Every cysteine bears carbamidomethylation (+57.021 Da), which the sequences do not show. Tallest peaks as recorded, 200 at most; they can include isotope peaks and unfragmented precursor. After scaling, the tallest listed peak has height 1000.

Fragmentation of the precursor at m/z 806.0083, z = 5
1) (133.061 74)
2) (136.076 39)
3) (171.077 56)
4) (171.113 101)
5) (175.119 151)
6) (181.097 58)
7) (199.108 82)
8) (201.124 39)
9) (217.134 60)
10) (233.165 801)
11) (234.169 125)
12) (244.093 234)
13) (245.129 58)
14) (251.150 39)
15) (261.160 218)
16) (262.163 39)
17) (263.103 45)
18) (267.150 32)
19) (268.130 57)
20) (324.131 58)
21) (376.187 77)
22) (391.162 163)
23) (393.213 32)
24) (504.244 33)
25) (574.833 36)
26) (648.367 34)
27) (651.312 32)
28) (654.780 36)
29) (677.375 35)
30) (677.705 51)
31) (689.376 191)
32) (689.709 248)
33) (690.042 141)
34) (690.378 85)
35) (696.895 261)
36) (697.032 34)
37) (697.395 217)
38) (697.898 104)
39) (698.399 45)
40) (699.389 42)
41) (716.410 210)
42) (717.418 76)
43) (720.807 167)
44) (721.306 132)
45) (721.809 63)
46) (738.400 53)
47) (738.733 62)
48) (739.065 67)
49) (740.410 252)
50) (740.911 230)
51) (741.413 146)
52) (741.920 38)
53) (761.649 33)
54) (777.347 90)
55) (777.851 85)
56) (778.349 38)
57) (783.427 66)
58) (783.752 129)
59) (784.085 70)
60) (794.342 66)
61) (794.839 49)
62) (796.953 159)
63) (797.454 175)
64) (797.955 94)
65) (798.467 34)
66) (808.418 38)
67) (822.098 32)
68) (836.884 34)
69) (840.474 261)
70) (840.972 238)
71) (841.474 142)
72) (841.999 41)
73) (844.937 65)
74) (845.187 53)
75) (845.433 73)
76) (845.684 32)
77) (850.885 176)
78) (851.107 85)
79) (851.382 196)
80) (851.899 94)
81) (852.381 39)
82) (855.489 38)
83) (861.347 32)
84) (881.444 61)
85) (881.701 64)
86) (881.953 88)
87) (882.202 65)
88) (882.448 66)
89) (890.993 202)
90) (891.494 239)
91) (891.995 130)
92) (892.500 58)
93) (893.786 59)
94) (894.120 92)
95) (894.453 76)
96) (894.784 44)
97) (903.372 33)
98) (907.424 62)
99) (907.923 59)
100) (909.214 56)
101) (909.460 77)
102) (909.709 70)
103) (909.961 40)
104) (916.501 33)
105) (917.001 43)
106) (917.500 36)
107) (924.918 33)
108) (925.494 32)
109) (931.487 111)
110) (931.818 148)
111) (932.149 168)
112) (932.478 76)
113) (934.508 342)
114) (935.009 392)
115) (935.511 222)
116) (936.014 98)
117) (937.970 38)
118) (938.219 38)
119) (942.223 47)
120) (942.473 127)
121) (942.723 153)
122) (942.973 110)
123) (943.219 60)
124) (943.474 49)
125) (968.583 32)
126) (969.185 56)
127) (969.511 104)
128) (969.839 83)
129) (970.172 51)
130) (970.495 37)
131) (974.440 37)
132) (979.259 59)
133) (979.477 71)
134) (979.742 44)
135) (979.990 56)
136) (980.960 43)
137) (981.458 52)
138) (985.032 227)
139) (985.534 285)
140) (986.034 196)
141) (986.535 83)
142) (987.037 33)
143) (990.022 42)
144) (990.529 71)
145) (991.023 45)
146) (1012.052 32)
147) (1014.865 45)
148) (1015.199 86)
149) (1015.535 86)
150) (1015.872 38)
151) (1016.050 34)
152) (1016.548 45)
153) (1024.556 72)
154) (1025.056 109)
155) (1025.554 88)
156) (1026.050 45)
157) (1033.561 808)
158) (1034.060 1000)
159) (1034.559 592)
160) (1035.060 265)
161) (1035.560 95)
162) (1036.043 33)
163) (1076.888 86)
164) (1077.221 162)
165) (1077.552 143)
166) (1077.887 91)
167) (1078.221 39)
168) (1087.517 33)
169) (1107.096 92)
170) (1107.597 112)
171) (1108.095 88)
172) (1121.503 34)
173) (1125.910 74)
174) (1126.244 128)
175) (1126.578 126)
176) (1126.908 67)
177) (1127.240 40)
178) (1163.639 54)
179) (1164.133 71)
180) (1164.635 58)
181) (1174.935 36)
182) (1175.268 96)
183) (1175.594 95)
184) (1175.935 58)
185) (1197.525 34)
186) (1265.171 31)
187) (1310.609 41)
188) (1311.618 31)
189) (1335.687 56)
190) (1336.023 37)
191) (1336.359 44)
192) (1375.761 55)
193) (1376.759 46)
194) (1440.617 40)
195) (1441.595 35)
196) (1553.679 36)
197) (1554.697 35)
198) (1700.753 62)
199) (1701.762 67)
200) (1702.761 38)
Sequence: LFDQFFGEHLLESDLFPTSTSLSPFYLRPPSFLR + a sodium ion in place of a proton (+21.982 Da) (site open)
Est. probability: 90%
Species: Homo sapiens
Interpreted peaks: 1034.060 -> y18²⁺ 13C, 1033.561 -> y18²⁺, 233.165 -> a2, 1034.559 -> y18²⁺ 13C2, 935.009 -> y16²⁺ 13C, 934.508 -> y16²⁺, 985.534 -> y17²⁺ 13C, 1035.060 -> y18²⁺ 13C3, 696.895 -> y11²⁺, 840.474 -> y14²⁺, 740.410 -> y12²⁺, 689.709 -> y18³⁺ 13C, 891.494 -> y15²⁺ 13C, 840.972 -> y14²⁺ 13C, 244.093 -> int. DQ, 740.911 -> y12²⁺ 13C, 985.032 -> y17²⁺, 935.511 -> y16²⁺ 13C2, 261.160 -> b2, 697.395 -> y11²⁺ 13C, 716.410 -> y6, 890.993 -> y15²⁺, 986.034 -> y17²⁺ 13C2, 851.382 -> b14²⁺ 13C, 689.376 -> y18³⁺, 850.885 -> b14²⁺, 797.454 -> y13²⁺ 13C, 932.149 -> y24³⁺ 13C2, 391.162 -> int. FDQ, 1077.221 -> y28³⁺ 13C, 796.953 -> y13²⁺, 175.119 -> y1, 931.818 -> y24³⁺ 13C, 741.413 -> y12²⁺ 13C2, 1077.552 -> y28³⁺ 13C2, 841.474 -> y14²⁺ 13C2, 690.042 -> y18³⁺ 13C2, 891.995 -> y15²⁺ 13C2, 1126.244 -> y29³⁺ 13C, 1126.578 -> y29³⁺ 13C2, 234.169 -> a2 13C, 1107.597 -> y19²⁺ 13C, 931.487 -> y24³⁺, 1025.056 -> y18-NH3²⁺, 697.898 -> y11²⁺ 13C2, 171.113 -> int. PT-CO, 936.014 -> y16²⁺ 13C3, 1175.268 -> y30³⁺ 13C, 1175.594 -> y30³⁺ 13C2, 797.955 -> y13²⁺ 13C2, 894.120 -> y23³⁺ 13C, 1107.096 -> y19²⁺, 1077.887 -> y28³⁺ 13C3, 1025.554 -> y18-NH3²⁺ 13C, 1108.095 -> y19²⁺ 13C2, 1076.888 -> y28³⁺, 1015.199 -> y26³⁺ 13C, 1015.535 -> y26³⁺ 13C2, 690.378 -> y18³⁺ 13C3, 986.535 -> y17²⁺ 13C3, 199.108 -> int. PT, 376.187 -> b3, 894.453 -> y23³⁺ 13C2, 932.478 -> y24³⁺ 13C3, 717.418 -> y6 13C, 1125.910 -> y29³⁺, 1024.556 -> y18-H2O²⁺, 1164.133 -> y20²⁺ 13C, 1701.762 -> b14 13C, 739.065 -> y19³⁺ 13C2, 1126.908 -> y29³⁺ 13C3, 1700.753 -> b14, 907.424 -> b15²⁺, 738.733 -> y19³⁺ 13C, 217.134 -> int. FP-CO, 907.923 -> b15²⁺ 13C, 893.786 -> y23³⁺, 324.131 -> int. GEH, 1164.635 -> y20²⁺ 13C2, 181.097 -> int. PT-H2O, 245.129 -> int. FP, 892.500 -> y15²⁺ 13C3, 1175.935 -> y30³⁺ 13C3, 969.185 -> y25³⁺, 1375.761 -> y11-NH3, 1163.639 -> y20²⁺, 738.400 -> y19³⁺, 981.458 -> b16²⁺ 13C, 1376.759 -> y11-NH3 13C, 698.399 -> y11²⁺ 13C3, 1026.050 -> y18-NH3²⁺ 13C2, 1014.865 -> y26³⁺, 263.103 -> int. FD, 894.784 -> y23³⁺ 13C3, 980.960 -> b16²⁺, 699.389 -> y6-NH3, 136.076 -> imm. Y, 251.150 -> int. HL, 262.163 -> b2 13C, 201.124 -> int. SL, 741.920 -> y12²⁺ 13C3, 855.489 -> y7-NH3, 1702.761 -> b14 13C2, 1015.872 -> y26³⁺ 13C3, 1174.935 -> y30³⁺, 574.833 -> y9²⁺, 677.375 -> int. PFYLR, 648.367 -> y10²⁺, 1121.503 -> b9, 504.244 -> b4, 925.494 -> y16-H2O²⁺, 651.312 -> b5

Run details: Source species: Homo sapiens. Lens regions homogenized and split into water-soluble, urea-soluble and urea-insoluble fractions; reduced, alkylated, trypsin-digested, STAGE-tip cleaned; nanoLC C18 90-min gradient, Q Exactive Plus, data-dependent HCD MS/MS. The sample: material: lens fiber cells; extract: urea-soluble fraction. Digest: trypsin. The experiment used HCD for fragmentation.